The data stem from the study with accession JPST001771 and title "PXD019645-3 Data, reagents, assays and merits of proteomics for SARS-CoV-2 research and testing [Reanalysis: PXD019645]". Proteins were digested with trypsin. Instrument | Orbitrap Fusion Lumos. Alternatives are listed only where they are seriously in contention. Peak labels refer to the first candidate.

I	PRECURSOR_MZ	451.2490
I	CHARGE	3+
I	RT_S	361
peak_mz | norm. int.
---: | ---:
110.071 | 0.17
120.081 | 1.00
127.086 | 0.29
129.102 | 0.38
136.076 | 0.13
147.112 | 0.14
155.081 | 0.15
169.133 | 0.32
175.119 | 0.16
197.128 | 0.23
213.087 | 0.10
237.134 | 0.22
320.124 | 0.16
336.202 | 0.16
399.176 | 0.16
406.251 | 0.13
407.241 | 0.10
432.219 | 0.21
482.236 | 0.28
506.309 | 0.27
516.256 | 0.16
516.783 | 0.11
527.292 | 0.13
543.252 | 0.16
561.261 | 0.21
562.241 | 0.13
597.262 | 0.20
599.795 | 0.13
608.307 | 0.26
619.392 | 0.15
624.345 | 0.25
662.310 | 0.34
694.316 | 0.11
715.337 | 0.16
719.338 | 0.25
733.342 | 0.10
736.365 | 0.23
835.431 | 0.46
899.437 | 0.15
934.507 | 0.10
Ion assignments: y5 = 662.310, b5 = 506.309, b2 = 237.134, y3 = 432.219, y4 = 561.261, imm(H) = 110.071, y1 = 175.119, y6-H2O = 715.337, b3 = 336.202, y4-H2O = 543.252, b6 = 619.392, int HVVA = 407.241, y6 = 733.342
Assignment: VHVVALATEQER
Match confidence: 99%
Mods: none
Elemental formula: C58H98N18O19
Error: -0.3 ppm
Explained intensity: 28%
Cleavages seen: 8 of 11